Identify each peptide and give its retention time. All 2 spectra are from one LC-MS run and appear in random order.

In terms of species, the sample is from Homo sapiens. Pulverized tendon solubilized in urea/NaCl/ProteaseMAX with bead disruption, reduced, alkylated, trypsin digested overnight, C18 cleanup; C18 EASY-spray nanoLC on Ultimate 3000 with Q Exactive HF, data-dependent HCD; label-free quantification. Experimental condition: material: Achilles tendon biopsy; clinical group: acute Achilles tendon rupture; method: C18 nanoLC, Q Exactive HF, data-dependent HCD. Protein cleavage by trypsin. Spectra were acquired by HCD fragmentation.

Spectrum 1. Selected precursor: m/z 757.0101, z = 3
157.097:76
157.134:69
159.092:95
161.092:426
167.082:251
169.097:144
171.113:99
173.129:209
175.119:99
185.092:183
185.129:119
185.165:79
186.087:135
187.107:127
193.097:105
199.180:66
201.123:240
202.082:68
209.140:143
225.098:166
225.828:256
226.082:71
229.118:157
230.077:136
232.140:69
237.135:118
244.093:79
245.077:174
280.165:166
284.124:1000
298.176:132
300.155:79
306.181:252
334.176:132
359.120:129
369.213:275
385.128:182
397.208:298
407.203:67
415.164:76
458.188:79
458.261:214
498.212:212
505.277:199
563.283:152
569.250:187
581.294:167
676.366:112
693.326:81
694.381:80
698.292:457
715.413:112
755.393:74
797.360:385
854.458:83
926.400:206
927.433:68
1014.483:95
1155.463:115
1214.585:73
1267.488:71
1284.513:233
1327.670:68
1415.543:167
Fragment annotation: int. PAD = 284.124, b6+ = 698.292, y2+ = 161.092, b7+ = 797.360, int. PADL = 397.208, int. PSLA = 369.213, b11+ = 1284.513, y5+ = 458.261, b4+ = 498.212, b8+ = 926.400, b5+ = 569.250, b3+ = 385.128, b12+ = 1415.543, int. PADLPS = 581.294, b2+ = 225.098, int. LPS-H2O = 280.165, int. LPS = 298.176, int. END = 359.120, b10+ = 1155.463, y9+ = 854.458, int. VEND = 458.188, int. AEV = 300.155, int. MPAD = 415.164, b11-NH3+ = 1267.488
Proposed peptide: SHC(cam)IAEVENDEMPADLPSLAA, secure, 99%
Eluted at 67.9 min

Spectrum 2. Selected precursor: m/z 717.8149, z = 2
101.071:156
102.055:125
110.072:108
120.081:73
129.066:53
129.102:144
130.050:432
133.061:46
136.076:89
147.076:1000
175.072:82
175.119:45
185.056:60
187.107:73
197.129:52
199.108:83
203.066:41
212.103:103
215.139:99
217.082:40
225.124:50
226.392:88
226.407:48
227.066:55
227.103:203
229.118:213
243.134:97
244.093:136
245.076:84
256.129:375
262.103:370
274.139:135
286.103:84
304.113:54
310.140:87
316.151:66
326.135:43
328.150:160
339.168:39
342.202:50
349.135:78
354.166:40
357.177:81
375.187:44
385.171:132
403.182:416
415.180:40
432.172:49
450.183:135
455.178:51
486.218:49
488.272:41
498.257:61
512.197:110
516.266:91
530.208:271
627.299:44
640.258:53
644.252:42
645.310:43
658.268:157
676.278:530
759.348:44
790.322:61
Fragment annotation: y1+ = 147.076, y6+ = 676.278, y1-NH3+ = 130.050, b4+ = 403.182, b3-H2O+ = 256.129, y2+ = 262.103, int. PETSD = 530.208, int. VE = 229.118, int. PE = 227.103, int. PET = 328.150, y6-H2O+ = 658.268, imm. Q = 101.071, y2-H2O+ = 244.093, b3+ = 274.139, y4+ = 450.183, b4-H2O+ = 385.171, imm. E = 102.055, int. NP = 212.103, int. EI-CO = 215.139, int. EI = 243.134, b5+ = 516.266, int. PET-H2O = 310.140, y2-NH3+ = 245.076, int. TSD-H2O = 286.103, int. PE-CO = 199.108, b2+ = 175.072, int. IEN = 357.177, y3+ = 349.135, int. SV = 187.107, int. SVE = 316.151, b5-H2O+ = 498.257, y7+ = 790.322, int. SD-H2O = 185.056, int. TSD = 304.113, y1-H2O+ = 129.066, int. VEI = 342.202, int. EI-H2O = 225.124, int. EIEN = 486.218, y4-H2O+ = 432.172, b7+ = 759.348, b6-H2O+ = 627.299, a4+ = 375.187, b6+ = 645.310, int. SD = 203.066, a5+ = 488.272, int. PETS = 415.180, int. IEN-H2O = 339.168
Proposed peptide: SSVEIENPETSDQ, secure, 99%
Eluted at 36.3 min